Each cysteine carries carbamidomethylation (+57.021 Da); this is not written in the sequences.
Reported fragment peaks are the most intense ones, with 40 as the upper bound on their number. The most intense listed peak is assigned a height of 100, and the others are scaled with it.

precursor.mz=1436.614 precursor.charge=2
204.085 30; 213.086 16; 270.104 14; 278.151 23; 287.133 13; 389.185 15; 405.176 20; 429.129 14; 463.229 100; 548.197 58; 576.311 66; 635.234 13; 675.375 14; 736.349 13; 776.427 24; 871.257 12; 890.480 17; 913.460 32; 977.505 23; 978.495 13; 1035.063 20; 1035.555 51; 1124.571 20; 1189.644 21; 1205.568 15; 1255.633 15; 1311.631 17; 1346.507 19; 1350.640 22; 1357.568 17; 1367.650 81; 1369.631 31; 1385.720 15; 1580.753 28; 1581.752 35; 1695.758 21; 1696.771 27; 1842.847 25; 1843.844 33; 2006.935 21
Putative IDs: {"ASPDGYDCYFDN[Deamidated]VGGEFSNTVIGQMK": "high"}
Modifications: deamidation on N12
Formula: C124H178N30O45S2
Calculated monoisotopic mass: 2871.2004 Da
Matched intensity: 59%
Cleavages seen: 14 of 25
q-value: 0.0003
Protein match: Prostaglandin reductase 1 (PTGR1, Q14914)
Protein's organism: Homo sapiens
Neutral mass: 2871.213 Da
Residues the ladder does not order: A1-S2, P3-C8, N12-V13, G14-E16, G23-Q24, M25-K26
Peak annotations: 278.151 y2 +MK | 463.229 y4 +GQ | 576.311 y5 +I | 675.375 y6 +V | 776.427 y7 +T | 890.480 y8 +N | 977.505 y9 +S | 1124.571 y10 +F | 1367.650 y13 +GGE | 1581.752 y15 +N[Deamidated]V | 1696.771 y16 +D | 1843.844 y17 +F | 2006.935 y18 +Y | 1357.568 y24^2 | 389.185 y3-NH3 | 1350.640 y13-NH3 | 213.086 internal PD | 270.104 internal PDG | 548.197 internal PDGYD

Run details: Taxon: Homo sapiens. Experimental condition: material: saliva. Protein digestion was performed with trypsin. Data were collected with HCD fragmentation on Q Exactive.